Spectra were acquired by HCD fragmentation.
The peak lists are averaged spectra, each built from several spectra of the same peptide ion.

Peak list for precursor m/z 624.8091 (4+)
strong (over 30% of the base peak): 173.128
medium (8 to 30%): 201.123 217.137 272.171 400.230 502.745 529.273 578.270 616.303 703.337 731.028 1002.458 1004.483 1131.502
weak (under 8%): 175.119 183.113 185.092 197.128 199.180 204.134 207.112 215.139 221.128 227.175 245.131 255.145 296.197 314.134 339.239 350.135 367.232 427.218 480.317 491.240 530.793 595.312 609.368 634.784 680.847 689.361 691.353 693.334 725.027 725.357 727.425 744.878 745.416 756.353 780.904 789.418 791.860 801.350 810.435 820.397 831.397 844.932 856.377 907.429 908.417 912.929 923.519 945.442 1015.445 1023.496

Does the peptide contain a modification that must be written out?
Yes - carbamidomethylation on M6.

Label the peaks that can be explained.
175.12 -> y(1)+, 272.17 -> y(2)+, 400.23 -> y(3)+, 529.27 -> y(4)+, 616.30 -> y(5)+, 703.34 -> y(6)+, 831.40 -> y(7)+, 945.44 -> y(8)+, 1002.46 -> y(9)+, 1131.50 -> y(10)+, 634.78 -> y(11)++, 791.86 -> y(14)++, 856.38 -> y(15)++, 912.93 -> y(16)++, 201.12 -> b(2)+, 255.15 -> y(2)-NH3+, 183.11 -> b(2)-H2O+, 296.20 -> b(3)-H2O+, 173.13 -> a(2)+, 199.18 -> internal II-CO, 227.18 -> internal II

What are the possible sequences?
{"SIIGLM(cam)IESNIHEGNQSSEQPR": "confident, 98%"}